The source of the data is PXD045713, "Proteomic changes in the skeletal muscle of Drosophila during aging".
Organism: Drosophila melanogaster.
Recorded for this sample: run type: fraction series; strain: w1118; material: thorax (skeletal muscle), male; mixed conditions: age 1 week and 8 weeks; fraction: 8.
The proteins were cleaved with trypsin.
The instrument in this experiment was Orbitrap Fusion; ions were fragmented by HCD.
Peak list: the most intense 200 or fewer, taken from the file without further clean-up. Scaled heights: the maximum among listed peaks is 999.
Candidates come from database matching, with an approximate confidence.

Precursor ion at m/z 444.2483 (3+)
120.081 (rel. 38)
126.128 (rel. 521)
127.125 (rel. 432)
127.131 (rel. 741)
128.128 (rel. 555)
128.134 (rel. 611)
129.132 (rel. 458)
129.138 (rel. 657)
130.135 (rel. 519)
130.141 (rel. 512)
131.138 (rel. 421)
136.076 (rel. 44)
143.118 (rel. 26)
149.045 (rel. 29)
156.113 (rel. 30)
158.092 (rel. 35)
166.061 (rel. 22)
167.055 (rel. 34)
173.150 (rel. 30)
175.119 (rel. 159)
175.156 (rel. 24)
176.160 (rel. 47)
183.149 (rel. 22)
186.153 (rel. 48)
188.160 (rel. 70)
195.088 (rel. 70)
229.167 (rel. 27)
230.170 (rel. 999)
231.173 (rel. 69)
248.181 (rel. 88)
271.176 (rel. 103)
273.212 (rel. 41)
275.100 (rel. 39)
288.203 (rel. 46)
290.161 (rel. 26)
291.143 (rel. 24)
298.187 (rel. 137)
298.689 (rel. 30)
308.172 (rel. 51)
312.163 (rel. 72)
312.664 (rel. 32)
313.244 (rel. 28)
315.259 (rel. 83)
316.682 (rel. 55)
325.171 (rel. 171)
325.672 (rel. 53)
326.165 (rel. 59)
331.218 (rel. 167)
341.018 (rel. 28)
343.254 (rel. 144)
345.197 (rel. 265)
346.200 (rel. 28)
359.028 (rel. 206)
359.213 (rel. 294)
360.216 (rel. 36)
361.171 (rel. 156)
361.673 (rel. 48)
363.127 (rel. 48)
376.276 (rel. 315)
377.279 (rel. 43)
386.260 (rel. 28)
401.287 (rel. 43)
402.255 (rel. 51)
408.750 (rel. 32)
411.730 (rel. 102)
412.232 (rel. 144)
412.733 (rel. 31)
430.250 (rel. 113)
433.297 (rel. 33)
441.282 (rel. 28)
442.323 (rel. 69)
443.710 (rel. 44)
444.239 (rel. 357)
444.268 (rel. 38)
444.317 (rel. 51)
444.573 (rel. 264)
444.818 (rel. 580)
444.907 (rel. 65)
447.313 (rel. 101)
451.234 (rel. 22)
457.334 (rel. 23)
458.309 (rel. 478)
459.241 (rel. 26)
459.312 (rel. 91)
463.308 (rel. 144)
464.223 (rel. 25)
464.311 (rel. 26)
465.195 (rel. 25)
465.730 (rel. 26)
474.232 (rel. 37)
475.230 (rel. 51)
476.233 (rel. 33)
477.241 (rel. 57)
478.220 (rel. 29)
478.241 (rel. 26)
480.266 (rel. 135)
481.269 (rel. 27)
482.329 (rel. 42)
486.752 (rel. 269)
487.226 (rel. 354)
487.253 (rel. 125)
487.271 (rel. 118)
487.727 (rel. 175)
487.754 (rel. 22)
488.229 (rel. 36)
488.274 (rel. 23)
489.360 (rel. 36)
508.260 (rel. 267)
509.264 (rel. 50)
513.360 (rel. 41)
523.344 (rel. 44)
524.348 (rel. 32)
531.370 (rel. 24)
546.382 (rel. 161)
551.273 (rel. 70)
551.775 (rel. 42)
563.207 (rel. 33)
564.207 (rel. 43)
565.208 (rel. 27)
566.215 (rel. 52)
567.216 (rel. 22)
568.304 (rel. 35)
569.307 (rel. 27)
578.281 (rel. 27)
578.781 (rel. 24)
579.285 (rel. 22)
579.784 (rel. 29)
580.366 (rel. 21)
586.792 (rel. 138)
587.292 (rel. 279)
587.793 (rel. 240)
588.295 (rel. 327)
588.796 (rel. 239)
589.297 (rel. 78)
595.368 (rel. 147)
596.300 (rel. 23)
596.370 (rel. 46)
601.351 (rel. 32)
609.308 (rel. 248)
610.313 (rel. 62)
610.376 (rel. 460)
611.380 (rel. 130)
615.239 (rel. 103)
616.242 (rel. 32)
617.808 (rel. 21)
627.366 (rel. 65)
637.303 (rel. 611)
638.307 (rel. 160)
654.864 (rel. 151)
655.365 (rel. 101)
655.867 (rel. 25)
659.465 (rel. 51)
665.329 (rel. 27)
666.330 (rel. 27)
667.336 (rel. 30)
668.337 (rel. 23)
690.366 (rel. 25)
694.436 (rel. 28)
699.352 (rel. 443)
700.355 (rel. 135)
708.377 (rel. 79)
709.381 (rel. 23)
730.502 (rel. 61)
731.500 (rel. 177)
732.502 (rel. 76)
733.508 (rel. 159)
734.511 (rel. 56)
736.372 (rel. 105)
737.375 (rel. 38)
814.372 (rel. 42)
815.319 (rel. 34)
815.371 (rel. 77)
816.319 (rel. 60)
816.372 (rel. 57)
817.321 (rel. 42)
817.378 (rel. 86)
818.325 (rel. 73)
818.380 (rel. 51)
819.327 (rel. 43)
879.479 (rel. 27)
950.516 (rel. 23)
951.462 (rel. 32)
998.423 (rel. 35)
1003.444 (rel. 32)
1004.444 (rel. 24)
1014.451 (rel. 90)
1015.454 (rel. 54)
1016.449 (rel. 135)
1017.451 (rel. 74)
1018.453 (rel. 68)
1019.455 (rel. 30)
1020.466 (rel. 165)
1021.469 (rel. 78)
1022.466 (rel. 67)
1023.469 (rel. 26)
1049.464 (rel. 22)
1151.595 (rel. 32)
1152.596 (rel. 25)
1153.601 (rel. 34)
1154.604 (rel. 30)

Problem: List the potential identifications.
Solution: (+229.16)-DYEVHGIIR
Conf.: 0.99

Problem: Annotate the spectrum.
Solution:
175.12 y1
288.20 y2
401.29 y3
458.31 y4
595.37 y5
298.19 y5^2
694.44 y6
345.20 b1
508.26 b2
637.30 b3
736.37 b4
465.73 b6^2
158.09 y1-NH3
271.18 y2-NH3
441.28 y4-NH3
480.27 a2
609.31 a3
708.38 a4
308.17 HGI internal
136.08 imm(Y)
230.17 tag ion
126.13 reporter
127.13 reporter
127.13 reporter
128.13 reporter
128.13 reporter
129.13 reporter
129.14 reporter
130.14 reporter
130.14 reporter
131.14 reporter
231.17 tag ion isotope
298.69 y5^2 isotope
346.20 b1 isotope
459.31 y4 isotope
481.27 a2 isotope
509.26 b2 isotope
596.37 y5 isotope
610.31 a3 isotope
638.31 b3 isotope
709.38 a4 isotope
737.38 b4 isotope

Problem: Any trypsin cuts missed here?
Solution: None were missed.

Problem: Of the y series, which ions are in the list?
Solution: y1, y2, y3, y4, y5 and y6.